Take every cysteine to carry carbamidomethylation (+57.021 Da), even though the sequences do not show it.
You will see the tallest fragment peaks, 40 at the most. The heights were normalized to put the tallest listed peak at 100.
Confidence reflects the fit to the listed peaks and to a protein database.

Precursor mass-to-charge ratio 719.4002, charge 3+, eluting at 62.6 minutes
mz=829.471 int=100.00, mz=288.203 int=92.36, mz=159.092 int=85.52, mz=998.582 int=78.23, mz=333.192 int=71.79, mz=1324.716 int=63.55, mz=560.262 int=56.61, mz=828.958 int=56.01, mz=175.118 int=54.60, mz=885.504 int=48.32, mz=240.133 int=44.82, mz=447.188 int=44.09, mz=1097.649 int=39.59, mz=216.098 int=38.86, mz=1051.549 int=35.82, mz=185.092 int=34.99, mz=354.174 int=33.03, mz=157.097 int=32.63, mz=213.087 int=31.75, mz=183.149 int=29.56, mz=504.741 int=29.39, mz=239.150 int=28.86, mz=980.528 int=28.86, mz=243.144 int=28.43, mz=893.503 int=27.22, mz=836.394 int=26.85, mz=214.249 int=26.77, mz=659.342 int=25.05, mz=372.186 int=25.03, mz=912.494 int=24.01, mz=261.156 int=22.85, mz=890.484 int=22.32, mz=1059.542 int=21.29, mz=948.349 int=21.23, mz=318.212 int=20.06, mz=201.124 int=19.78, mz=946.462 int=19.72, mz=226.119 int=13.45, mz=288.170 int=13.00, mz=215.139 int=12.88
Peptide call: VGSQKPSFDLVIARPVEWK (high)
Mods: none | Chemical formula: C100H158N26O27 | Calculated monoisotopic mass: 2155.1790 Da | Backbone bonds with an ion: 8 of 18 | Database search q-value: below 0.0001 | Protein match: Uncharacterized protein (DPMN_118691, A0A9D4JRB3) | Location: 159-177 | Residues the ladder does not order: V1-G2, S3-Q4, P6-D9, A13-E17, W18-K19
Peak identities:
159.092 → immonium W
998.582 → y8
333.192 → y2
1324.716 → b13-H2O
828.958 → y14^2
885.504 → y7
447.188 → internal PSFD
1097.649 → y9
216.098 → internal SQ
185.092 → internal PS
354.174 → b4-H2O
157.097 → b2
659.342 → internal PSFDLV
372.186 → b4
912.494 → b17^2
1059.542 → b10
946.462 → b9
226.119 → b3-H2O

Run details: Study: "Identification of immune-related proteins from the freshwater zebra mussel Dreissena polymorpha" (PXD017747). Organism: Dreissena polymorpha. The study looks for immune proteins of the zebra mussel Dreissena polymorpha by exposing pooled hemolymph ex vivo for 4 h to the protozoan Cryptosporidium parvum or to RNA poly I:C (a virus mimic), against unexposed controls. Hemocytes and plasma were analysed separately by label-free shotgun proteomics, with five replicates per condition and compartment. Proteins were digested with trypsin. Measured on Q Exactive HF.